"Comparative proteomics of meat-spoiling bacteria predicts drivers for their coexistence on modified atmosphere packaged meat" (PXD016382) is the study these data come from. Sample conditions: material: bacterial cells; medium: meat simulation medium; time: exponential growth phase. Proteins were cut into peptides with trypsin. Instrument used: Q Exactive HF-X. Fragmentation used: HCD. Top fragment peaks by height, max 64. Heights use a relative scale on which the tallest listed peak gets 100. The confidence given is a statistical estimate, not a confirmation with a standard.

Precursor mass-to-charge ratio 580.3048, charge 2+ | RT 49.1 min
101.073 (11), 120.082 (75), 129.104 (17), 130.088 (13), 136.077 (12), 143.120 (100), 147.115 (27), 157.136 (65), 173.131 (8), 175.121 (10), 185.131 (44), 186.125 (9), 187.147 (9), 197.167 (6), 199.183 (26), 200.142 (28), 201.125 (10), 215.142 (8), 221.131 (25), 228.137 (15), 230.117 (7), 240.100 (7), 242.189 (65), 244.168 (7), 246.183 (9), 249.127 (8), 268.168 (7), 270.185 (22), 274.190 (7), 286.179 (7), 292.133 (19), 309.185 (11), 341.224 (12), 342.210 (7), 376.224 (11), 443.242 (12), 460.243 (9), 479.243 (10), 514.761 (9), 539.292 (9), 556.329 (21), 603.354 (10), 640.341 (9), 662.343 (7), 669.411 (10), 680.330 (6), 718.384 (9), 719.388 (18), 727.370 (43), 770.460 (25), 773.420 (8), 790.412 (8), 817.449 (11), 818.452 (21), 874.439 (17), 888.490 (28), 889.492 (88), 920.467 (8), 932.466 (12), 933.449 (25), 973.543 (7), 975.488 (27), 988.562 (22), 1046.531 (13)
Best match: LATFSTYTQK
Reliability: 90%
Could also be: none close
Calculated mass: 1158.5921 Da
Mass error: +2.5 ppm
Bonds covered: 8 of 9
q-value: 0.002
Organism: Leuconostoc gelidum
Peptide ends: one end was not made by the enzyme
Residues whose order the peaks leave open: T8-Q9
Fragment matches:
101.073 11 Imm-Q
120.082 75 Imm-F
129.104 17 y1-H2O
130.088 13 y1-NH3
136.077 12 Imm-Y
143.120 100 unknown
147.115 27 y1
157.136 65 a2
173.131 8 unknown
175.121 10 unknown
185.131 44 b2
186.125 9 unknown
187.147 9 unknown
197.167 6 unknown
199.183 26 unknown
200.142 28 unknown
201.125 10 unknown
215.142 8 unknown
221.131 25 unknown
228.137 15 unknown
230.117 7 unknown
240.100 7 unknown
242.189 65 unknown
244.168 7 unknown
246.183 9 unknown
249.127 8 unknown
268.168 7 b3-H2O
270.185 22 unknown
274.190 7 unknown
286.179 7 b3
292.133 19 unknown
309.185 11 unknown
341.224 12 unknown
342.210 7 unknown
376.224 11 y3
443.242 12 unknown
460.243 9 unknown
479.243 10 y8-H2O^2+
514.761 9 y9-H2O^2+
539.292 9 y4
556.329 21 unknown
603.354 10 unknown
640.341 9 y5
662.343 7 unknown
669.411 10 unknown
680.330 6 unknown
718.384 9 unknown
719.388 18 unknown
727.370 43 y6
770.460 25 unknown
773.420 8 unknown
790.412 8 unknown
817.449 11 unknown
818.452 21 unknown
874.439 17 y7
888.490 28 unknown
889.492 88 unknown
920.467 8 unknown
932.466 12 unknown
933.449 25 unknown
973.543 7 unknown
975.488 27 y8
988.562 22 unknown
1046.531 13 y9